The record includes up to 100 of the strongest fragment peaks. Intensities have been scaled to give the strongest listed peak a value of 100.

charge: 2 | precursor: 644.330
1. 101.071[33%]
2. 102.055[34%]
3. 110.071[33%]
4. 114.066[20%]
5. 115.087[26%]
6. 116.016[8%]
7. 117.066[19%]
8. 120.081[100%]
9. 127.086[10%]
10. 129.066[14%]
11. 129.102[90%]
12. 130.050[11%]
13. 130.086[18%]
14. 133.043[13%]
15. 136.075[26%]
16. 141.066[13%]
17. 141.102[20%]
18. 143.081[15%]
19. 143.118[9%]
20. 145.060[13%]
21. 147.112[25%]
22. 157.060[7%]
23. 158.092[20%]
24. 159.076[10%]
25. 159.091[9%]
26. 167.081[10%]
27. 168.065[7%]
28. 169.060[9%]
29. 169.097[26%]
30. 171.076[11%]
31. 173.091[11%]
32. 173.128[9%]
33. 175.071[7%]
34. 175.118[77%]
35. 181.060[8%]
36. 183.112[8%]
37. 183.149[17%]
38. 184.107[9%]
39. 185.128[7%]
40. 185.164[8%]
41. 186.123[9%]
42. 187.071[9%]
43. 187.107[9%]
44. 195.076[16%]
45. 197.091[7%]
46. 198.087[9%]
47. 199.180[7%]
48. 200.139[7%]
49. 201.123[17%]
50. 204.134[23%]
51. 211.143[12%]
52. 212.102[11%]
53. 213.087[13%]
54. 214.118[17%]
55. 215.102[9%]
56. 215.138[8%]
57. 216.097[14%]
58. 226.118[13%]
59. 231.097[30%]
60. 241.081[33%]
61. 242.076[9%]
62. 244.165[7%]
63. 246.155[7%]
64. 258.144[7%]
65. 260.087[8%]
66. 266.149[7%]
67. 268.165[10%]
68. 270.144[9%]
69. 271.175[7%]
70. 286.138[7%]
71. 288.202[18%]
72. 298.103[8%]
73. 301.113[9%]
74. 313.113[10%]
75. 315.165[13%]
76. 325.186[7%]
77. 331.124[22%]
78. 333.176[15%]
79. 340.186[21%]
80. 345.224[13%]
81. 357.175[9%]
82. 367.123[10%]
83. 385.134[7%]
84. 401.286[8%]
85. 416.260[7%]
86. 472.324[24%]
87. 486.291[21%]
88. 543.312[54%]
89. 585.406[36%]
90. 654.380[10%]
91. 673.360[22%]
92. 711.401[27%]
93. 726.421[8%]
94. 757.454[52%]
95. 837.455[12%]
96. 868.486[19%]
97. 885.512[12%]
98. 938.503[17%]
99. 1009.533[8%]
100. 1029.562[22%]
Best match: EEGSQGDIALIR, confident, 99%
Modifications: none
Calculated monoisotopic mass: 1286.6466 Da
Share of listed intensity explained: 27%
Bonds covered: 8 of 11
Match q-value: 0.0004
Protein: Prostasin (Prss8, Q9ES87)
Protein positions: 128-139
Measured neutral mass: 1286.645 Da
Peaks accounted for: {"175.118": "y1", "288.202": "y2", "401.286": "y3", "472.324": "y4", "585.406": "y5", "757.454": "y7", "885.512": "y8", "1029.562": "y10", "158.092": "y1-NH3", "271.175": "y2-NH3", "868.486": "y8-NH3", "241.081": "b2-H2O", "298.103": "b3-H2O", "385.134": "b4-H2O", "102.055": "a1", "231.097": "a2", "286.138": "internal GDI", "301.113": "internal QGD", "357.175": "internal GDIA", "101.071": "Q immonium"}

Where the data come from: The sample was prepared from Rattus norvegicus. Recorded for this sample: method: nanoLC-MS/MS, data-dependent acquisition, label-free. The proteins underwent trypsin digestion.